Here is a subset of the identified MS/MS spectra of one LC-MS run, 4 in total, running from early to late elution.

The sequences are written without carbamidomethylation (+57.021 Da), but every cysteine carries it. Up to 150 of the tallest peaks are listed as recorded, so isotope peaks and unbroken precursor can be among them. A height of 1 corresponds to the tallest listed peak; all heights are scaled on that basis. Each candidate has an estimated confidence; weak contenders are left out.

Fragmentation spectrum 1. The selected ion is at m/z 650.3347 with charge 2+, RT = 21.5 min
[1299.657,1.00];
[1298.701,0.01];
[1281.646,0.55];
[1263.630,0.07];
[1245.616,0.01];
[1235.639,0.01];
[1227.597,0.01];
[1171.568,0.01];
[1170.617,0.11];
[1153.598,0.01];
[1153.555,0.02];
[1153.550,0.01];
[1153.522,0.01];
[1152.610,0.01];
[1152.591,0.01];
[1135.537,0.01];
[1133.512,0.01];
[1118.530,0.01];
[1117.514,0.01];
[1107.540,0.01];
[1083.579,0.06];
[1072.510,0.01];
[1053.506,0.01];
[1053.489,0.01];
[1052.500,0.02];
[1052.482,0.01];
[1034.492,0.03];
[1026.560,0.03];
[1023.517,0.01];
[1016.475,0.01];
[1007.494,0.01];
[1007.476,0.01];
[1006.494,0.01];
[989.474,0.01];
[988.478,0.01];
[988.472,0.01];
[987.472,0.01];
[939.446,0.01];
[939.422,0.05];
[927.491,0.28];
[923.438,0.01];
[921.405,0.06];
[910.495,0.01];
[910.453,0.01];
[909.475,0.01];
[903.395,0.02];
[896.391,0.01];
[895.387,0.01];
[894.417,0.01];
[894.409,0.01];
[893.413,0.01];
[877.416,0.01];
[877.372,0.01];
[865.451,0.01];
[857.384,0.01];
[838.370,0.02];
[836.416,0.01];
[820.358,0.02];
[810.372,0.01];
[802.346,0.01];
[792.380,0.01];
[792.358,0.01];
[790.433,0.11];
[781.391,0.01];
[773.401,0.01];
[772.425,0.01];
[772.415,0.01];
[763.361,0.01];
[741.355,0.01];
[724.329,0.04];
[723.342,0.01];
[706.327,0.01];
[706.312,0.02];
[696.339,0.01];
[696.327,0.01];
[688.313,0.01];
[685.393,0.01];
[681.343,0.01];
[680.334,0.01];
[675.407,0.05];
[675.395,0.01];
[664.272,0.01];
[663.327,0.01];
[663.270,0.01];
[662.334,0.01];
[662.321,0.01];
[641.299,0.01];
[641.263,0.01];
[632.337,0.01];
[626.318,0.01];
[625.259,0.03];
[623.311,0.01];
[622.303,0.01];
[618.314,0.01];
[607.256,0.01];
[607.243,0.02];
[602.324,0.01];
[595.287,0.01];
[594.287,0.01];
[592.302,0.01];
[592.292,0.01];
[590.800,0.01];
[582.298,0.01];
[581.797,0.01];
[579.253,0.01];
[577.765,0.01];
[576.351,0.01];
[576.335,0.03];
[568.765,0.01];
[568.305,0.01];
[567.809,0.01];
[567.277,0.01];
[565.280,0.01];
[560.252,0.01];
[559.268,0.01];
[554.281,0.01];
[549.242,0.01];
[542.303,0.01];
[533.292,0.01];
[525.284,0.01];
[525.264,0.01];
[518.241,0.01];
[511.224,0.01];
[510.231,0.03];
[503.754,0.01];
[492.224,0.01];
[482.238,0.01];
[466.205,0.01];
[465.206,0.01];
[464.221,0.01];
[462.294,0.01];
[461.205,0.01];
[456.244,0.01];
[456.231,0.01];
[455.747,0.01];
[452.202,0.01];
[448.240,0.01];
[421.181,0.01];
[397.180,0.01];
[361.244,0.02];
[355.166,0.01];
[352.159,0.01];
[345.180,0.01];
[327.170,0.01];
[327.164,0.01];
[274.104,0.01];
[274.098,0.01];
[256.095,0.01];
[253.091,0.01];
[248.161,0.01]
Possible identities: {"ESGVHDVNTLTK": "secure, 99%"}
Assigned peaks:
y2	248.161
b3-H2O	256.095
b3	274.104
b4-H2O	355.166
y3	361.244
b9-H2O 2+	461.205
y4	462.294
internal HDVN	466.205
a5	482.238
b5-H2O	492.224
b5	510.231
b10-NH3 2+	518.241
y10-H2O 2+	533.292
b11-NH3 2+	568.765
y5	576.335
b6-H2O	607.243
b6	625.259
y6	675.407
a7	696.327
b7-H2O	706.312
b7	724.329
y7-H2O	772.425
y7-NH3	773.401
y7	790.433
a8	810.372
b8-H2O	820.358
b8	838.370
y8-H2O	909.475
b9-H2O	921.405
y8	927.491
b9	939.422
y9	1026.560
b10-H2O	1034.492
b10	1052.500
b10 M+1	1053.506
y10	1083.579
b11-H2O	1135.537
y11-H2O	1152.591
b11	1153.550
y11	1170.617
p	1299.657

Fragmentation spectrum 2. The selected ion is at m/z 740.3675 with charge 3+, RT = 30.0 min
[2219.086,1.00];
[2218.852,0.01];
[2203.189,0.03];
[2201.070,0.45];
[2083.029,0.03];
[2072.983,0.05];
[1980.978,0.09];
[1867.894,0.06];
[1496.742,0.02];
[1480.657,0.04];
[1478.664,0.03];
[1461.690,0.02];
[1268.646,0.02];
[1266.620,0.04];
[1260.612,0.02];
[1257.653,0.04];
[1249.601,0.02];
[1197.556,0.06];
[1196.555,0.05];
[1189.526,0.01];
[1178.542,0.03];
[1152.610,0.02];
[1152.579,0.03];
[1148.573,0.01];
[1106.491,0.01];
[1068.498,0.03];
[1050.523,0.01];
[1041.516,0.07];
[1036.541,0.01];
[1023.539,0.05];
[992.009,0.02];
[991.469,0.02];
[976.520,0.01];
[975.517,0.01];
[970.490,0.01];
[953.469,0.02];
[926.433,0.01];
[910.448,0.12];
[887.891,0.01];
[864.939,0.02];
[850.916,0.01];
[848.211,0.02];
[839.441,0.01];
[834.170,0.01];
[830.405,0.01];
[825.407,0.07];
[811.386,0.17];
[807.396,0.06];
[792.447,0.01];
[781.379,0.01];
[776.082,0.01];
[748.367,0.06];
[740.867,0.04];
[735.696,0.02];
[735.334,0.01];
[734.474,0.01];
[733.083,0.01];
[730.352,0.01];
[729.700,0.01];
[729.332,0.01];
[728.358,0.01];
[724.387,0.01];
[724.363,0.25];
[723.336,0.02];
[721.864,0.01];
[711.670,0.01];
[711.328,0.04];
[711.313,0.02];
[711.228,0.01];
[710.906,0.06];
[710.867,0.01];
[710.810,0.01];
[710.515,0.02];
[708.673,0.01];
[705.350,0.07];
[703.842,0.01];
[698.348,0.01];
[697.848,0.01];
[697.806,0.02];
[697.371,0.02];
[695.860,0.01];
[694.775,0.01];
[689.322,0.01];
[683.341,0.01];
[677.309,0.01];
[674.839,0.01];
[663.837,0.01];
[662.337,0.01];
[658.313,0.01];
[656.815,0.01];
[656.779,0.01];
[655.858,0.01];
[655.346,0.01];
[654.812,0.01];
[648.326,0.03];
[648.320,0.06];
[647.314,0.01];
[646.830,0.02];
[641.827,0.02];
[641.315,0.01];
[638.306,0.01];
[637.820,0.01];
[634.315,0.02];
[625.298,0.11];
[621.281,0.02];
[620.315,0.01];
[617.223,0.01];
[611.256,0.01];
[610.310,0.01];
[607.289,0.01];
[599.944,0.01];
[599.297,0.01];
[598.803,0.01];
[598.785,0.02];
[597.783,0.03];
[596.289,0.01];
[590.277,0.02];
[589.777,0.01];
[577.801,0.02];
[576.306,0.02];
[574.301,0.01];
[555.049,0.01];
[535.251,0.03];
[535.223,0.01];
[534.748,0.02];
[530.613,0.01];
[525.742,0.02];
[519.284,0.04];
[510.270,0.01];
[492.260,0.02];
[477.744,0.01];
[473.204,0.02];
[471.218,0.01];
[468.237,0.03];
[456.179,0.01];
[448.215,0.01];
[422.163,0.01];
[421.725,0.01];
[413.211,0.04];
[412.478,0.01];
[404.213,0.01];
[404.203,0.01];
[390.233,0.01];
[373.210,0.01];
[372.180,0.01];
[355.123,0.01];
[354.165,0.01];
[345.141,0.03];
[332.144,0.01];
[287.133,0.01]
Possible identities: {"HTLGTDVTQDQLVYEEKDK": "secure, 99%"}
Taxon: Chryseobacterium nematophagum
Assigned peaks:
internal TQD	345.141
y3-NH3	373.210
y3	390.233
b8-H2O 2+	404.203
b8 2+	413.211
b9-H2O 2+	468.237
b5-H2O	492.260
b5	510.270
y4	519.284
b10-H2O 2+	525.742
b10 2+	534.748
y9 2+	576.306
b11-H2O 2+	589.777
b11-NH3 2+	590.277
b6-H2O	607.289
b6	625.298
y5	648.320
y11-NH3 2+	689.322
b13-H2O 2+	695.860
y11 2+	697.848
y11 2+ M+1	698.348
b7	724.363
y12 2+	748.367
b8-H2O	807.396
y6	811.386
b8	825.407
b15 2+	850.916
y7	910.448
b9	953.469
y8	1023.539
y18 2+	1041.516
b10	1068.498
b11-H2O	1178.542
b11	1196.555
b11 M+1	1197.556
y10-NH3	1249.601
y10	1266.620
y16	1867.894
y17	1980.978
b18	2072.983
p	2219.086

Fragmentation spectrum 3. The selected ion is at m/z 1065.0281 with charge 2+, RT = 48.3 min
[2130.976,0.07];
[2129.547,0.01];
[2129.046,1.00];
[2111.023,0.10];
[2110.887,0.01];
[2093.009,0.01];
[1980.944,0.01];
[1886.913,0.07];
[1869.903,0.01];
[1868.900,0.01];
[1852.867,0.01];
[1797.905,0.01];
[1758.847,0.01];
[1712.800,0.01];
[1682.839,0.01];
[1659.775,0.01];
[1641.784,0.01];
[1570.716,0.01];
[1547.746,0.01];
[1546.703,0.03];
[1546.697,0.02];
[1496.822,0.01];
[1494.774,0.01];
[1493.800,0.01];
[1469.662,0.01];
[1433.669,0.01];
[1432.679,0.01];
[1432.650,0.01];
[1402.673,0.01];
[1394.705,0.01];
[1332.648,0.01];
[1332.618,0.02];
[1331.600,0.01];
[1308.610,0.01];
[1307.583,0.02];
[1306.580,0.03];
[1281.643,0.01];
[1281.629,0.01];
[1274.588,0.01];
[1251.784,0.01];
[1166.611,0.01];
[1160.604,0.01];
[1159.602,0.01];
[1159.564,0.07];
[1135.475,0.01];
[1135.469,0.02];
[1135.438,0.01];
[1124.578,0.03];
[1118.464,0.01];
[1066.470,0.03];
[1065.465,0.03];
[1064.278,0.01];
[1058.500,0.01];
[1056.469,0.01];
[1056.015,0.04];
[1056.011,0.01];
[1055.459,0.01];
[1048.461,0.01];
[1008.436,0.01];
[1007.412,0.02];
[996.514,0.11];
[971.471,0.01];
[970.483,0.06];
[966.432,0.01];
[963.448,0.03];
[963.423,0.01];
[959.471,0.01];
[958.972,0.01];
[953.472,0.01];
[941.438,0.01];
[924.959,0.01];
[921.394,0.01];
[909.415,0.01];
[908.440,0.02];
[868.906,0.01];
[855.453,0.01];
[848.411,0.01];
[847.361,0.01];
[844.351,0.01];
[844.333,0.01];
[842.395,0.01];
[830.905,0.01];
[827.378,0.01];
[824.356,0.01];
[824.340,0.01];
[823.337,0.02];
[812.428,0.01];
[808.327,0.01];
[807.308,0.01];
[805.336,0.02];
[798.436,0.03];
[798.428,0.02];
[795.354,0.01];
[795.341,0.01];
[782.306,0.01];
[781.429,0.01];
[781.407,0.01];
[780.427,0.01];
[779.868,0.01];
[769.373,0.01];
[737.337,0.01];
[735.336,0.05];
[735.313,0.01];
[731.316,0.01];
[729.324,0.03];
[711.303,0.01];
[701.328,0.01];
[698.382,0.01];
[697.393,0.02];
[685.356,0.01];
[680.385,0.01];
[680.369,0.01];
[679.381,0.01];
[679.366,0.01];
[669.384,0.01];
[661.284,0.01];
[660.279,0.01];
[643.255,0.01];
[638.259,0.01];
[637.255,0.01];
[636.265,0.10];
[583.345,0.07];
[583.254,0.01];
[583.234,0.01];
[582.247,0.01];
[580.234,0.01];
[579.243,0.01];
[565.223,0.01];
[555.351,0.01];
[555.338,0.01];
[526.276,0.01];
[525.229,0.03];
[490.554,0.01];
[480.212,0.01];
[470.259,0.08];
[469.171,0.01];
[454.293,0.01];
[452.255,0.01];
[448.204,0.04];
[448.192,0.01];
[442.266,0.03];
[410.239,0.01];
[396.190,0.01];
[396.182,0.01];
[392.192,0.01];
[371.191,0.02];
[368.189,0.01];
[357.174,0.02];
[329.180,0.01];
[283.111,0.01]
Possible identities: {"IEAGVINTGDPVDIVGMGDEK": "secure, 99%"}
Taxon: Chryseobacterium nematophagum
Assigned peaks:
internal INT	329.180
internal EAGV	357.174
b4	371.191
a5	442.266
y4	448.204
b5-H2O	452.255
b5	470.259
a6	555.351
y5	579.243
b6	583.345
y6	636.265
b7-H2O	679.366
b7-H2O M+1	680.369
b7	697.393
y7	735.336
b8-H2O	780.427
b8-NH3	781.407
b8-H2O M+1	781.429
b8	798.436
y8	848.411
b9	855.453
y18 2+	908.440
y9	963.448
b10	970.483
p-H2O 2+	1056.015
y11	1159.564
b12	1166.611
y12	1274.588
b13	1281.629
y13	1331.600
b14	1394.705
y14	1432.650
b15	1493.800
y15	1546.703
y16-H2O	1641.784
y16	1659.775
y17	1758.847
y19-H2O	1868.900
y19-H2O M+1	1869.903
y19	1886.913
p	2129.046
Probable co-eluting peptide: GGMQNATYPWGGPYLMDDR [z=2] - b7 660.279, b8 823.337, y7 909.415, y8 966.432, y11 1306.580

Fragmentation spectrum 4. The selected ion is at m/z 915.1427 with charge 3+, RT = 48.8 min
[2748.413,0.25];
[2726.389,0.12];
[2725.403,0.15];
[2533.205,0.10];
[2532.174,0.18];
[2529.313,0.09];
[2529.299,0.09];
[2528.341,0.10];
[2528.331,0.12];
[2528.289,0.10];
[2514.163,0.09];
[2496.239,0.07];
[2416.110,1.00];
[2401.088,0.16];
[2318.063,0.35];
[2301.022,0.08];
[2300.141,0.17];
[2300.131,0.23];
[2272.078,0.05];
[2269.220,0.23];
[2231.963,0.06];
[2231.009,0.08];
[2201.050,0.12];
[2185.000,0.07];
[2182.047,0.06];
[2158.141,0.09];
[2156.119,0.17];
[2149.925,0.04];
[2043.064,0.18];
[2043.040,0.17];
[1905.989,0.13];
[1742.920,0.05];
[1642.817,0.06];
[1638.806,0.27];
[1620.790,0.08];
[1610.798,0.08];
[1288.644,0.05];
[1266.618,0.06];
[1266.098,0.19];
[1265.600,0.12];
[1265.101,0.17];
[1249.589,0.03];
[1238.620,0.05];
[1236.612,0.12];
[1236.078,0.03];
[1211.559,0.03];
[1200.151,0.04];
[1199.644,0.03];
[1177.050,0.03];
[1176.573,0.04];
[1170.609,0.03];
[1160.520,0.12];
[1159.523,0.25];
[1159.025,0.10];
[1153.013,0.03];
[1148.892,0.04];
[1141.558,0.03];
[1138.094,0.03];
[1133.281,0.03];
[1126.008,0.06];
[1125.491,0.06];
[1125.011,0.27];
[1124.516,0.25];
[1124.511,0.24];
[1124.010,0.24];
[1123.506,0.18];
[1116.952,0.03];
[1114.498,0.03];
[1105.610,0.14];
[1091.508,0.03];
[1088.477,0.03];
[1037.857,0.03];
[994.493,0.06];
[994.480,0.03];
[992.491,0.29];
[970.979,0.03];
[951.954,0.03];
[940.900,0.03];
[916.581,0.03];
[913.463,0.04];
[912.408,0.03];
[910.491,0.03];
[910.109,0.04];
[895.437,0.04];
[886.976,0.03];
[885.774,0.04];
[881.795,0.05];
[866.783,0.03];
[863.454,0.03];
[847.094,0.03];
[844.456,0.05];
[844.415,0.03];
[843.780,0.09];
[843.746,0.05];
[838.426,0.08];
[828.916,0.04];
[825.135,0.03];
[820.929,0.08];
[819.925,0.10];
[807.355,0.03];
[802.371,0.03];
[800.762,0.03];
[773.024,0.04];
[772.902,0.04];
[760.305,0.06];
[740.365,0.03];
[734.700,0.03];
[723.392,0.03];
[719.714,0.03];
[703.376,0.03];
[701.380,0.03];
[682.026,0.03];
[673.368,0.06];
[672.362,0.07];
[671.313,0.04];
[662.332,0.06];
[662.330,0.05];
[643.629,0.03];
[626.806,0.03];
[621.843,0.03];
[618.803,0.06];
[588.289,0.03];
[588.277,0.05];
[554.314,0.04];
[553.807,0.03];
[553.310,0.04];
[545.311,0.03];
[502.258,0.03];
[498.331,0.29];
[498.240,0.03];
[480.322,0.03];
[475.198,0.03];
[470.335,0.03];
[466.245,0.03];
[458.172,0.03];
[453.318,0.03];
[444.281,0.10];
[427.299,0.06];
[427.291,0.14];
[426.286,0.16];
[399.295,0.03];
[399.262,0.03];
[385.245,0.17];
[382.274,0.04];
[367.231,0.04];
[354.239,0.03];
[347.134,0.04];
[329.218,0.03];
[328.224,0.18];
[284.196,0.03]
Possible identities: {"TNMGAIIHYTAINTHPGFFNVPVTK": "secure, 99%"}
Taxon: Chryseobacterium nematophagum
Assigned peaks:
y3-H2O	329.218
b3	347.134
y4	444.281
b5-NH3	458.172
internal INTH	466.245
b5	475.198
y10 2+	553.310
y10 2+ M+1	553.807
b6	588.277
y11 2+	621.843
internal PGFFNV	662.330
y12 2+	672.362
b8	838.426
y16-NH3 2+	863.454
y10	1105.610
b21-H2O 2+	1141.558
y21 2+	1170.609
b15-H2O	1620.790
b15	1638.806
y16	1742.920
y17	1905.989
y18	2043.040
y19	2156.119
b20	2201.050
y20	2269.220
b21	2300.131
b23	2496.239
y23	2528.331
Probable co-eluting peptide: TLIVAPYTTHCYSPFPTQCLM[Oxidation]VK [z=3] - b3 328.224, b4 427.291, b5 498.331, y7 895.437, y8 992.491, y10 1236.612, y20 2416.110

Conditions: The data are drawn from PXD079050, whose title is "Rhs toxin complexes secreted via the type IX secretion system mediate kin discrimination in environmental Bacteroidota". The sample originates from Chryseobacterium nematophagum. The enzyme used for digestion was trypsin. The spectra were recorded on timsTOF HT.